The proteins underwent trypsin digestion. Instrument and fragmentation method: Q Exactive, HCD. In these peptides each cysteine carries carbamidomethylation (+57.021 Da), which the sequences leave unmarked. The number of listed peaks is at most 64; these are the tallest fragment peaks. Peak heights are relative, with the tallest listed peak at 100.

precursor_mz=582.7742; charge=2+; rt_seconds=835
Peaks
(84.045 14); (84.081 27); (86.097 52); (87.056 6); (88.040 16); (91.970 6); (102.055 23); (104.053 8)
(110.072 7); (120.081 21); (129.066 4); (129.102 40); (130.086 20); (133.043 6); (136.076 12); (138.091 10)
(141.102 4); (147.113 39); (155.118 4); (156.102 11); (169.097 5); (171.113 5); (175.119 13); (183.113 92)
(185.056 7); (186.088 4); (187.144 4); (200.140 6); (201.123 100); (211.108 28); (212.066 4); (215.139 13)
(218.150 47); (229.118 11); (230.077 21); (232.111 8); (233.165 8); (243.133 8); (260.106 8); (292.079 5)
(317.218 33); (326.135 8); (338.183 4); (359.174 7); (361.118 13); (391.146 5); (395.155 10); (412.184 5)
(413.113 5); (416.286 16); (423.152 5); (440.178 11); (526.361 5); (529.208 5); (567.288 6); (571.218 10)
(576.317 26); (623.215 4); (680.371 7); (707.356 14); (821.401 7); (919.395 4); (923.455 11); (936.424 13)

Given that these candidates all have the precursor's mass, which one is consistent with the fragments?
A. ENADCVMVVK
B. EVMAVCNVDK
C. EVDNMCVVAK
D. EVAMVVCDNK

Candidate C, EVDNMCVVAK. Matched b and y ion counts: 1 for A, 3 for B, 9 for C and 3 for D.

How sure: 99%
Fragment matches: {"imm. E-H2O": 84.045, "imm. K-NH3": 84.081, "imm. N": 87.056, "imm. D": 88.040, "a1+": 102.055, "imm. M": 104.053, "y1-H2O+": 129.102, "y1-NH3+": 130.086, "imm. C(cam)": 133.043, "y1+": 147.113, "int(VA)": 171.113, "y2-H2O+": 200.140, "a2+": 201.123, "b2-H2O+": 211.108, "y2+": 218.150, "b2+": 229.118, "int(DN)": 230.077, "int(CV-CO)": 232.111, "int(CV)": 260.106, "int(MC)": 292.079, "y3+": 317.218, "b3-H2O+": 326.135, "int(CVV)": 359.174, "int(DNM)": 361.118, "int(MCV)": 391.146, "y4+": 416.286, "b4-H2O+": 440.178, "b5-H2O+": 571.218, "y5+": 576.317, "y6+": 707.356, "y7+": 821.401, "y8-NH3+": 919.395, "y8+": 936.424}